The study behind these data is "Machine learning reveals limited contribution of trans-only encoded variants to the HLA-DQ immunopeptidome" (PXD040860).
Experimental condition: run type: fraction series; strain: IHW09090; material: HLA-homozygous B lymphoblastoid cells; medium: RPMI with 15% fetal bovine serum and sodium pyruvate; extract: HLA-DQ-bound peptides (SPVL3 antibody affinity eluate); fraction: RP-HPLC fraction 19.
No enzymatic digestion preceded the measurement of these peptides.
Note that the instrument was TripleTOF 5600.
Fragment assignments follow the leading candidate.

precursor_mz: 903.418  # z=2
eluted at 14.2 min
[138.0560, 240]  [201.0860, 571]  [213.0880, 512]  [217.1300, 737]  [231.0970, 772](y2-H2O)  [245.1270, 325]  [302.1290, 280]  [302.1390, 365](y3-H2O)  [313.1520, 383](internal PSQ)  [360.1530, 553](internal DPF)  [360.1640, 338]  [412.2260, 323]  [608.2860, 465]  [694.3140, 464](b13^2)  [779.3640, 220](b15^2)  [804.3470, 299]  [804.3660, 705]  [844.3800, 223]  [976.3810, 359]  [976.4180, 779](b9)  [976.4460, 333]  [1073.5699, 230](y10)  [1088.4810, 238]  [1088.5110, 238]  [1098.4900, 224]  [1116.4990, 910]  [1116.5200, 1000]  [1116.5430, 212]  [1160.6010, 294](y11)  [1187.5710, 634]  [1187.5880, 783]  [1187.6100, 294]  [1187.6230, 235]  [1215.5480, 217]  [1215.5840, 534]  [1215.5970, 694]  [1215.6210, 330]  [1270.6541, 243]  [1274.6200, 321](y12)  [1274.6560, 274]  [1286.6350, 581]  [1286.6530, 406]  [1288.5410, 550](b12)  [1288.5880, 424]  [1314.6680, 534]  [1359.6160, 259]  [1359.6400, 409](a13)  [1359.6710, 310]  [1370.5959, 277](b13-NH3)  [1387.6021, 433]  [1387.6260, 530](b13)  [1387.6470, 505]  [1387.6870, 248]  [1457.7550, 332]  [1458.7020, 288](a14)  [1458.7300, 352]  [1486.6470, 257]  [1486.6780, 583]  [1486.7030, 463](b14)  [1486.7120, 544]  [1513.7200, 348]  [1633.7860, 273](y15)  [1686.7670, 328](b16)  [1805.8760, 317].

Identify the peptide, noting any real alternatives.
GDPFDNSSRPSQVVAET
Confidence: 0.99
Other candidates: none close

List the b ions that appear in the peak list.
b9, b12, b13, b14, b15 and b16.

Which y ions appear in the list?
y10, y11, y12 and y15.